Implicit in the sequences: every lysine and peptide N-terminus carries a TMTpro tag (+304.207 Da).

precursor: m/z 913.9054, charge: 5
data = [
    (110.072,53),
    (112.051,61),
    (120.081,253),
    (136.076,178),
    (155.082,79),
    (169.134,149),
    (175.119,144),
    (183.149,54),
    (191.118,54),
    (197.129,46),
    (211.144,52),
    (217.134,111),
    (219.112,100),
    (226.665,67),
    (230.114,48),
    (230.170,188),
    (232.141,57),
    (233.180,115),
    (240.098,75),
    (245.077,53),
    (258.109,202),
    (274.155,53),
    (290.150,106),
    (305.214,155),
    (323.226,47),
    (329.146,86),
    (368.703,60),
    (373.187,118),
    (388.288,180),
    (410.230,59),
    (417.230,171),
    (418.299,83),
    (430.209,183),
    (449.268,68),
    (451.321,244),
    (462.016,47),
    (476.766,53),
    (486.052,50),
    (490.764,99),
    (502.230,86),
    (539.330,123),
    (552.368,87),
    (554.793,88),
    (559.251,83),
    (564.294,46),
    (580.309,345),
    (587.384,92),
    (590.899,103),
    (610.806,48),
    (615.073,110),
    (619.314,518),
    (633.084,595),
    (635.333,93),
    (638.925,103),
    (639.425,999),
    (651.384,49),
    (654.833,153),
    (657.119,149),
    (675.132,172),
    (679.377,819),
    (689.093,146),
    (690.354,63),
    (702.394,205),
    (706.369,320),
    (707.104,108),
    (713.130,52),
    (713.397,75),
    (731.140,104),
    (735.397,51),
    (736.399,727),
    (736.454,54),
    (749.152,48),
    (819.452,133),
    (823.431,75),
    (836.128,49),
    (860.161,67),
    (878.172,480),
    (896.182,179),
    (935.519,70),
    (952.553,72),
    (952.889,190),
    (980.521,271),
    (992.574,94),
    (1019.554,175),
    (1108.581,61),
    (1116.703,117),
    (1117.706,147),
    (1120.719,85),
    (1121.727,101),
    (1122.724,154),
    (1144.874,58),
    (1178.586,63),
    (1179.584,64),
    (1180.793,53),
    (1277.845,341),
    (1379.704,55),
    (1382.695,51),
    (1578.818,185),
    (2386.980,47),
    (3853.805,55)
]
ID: GSMVGPFQEAAFALPVSGMDKPVFTDPPVKTK
How sure: probable, 90%
Modified residues: only the fixed ones; Theoretical neutral mass: 4564.5220 Da; Explained intensity: 40%; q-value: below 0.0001; From protein: Peptidyl-prolyl cis-trans isomerase NIMA-interacting 4 (PIN4, Q9Y237); Position in protein: 88-119; Organism: Homo sapiens; Residues whose order the peaks leave open: G1-S2, P6-F7, E9-A11, F12-L14, P15-D26, P28-K30
Fragment ions:
451.32 → y1
552.37 → y2
1180.79 → y5
590.90 → y5^2
1277.85 → y6
639.43 → y6^2
952.55 → y18^3
449.27 → b2
580.31 → b3
679.38 → b4
736.40 → b5
980.52 → b7
1108.58 → b8
1379.70 → b11
1578.82 → b25-NH3^2
651.38 → a4
290.15 → int. AAF
329.15 → int. QEA
373.19 → int. PFQ
430.21 → int. GPFQ
502.23 → int. PFQE
120.08 → immonium F
305.21 → tag ion
952.89 → y18^3 isotope

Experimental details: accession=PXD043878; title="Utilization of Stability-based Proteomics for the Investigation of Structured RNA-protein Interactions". Sample species: Homo sapiens. Experimental condition: strain: LNCaP; material: nuclear lysate. Proteolytic enzyme: trypsin. Mass spectrometer Orbitrap Exploris 480, fragmentation HCD.